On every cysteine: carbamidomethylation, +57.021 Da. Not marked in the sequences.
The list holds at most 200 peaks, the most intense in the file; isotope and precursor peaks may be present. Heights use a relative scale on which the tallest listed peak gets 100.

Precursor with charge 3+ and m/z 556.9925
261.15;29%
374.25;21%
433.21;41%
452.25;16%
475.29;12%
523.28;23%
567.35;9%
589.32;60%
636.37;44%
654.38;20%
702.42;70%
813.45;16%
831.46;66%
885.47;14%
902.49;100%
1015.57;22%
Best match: ALSPATLLAELNTIGGK
How sure: fairly confident
Alternative assignments: -
Theoretical neutral mass: 1667.9458 Da | Precursor mass error: +5.9 ppm | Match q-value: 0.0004 | Order not shown by the fragments: A1-L7, T13-I14, G15-K17
Peaks accounted for: 902.49 is y9+, 702.42 is y7+, 831.46 is y8+, 589.32 is y6+, 636.37 is b7-H2O+, 261.15 is y3+, 523.28 is b6-H2O+, 1015.57 is y10+, 654.38 is b7+, 813.45 is y8-H2O+, 885.47 is y9-NH3+, 475.29 is y5+, 567.35 is PATLLA internal

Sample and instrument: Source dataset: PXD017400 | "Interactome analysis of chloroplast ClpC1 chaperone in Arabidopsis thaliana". Derived from Arabidopsis thaliana. Sample conditions: material: rosette leaf, StrepTactin affinity eluate. Digest: trypsin. Acquisition was done on Q Exactive.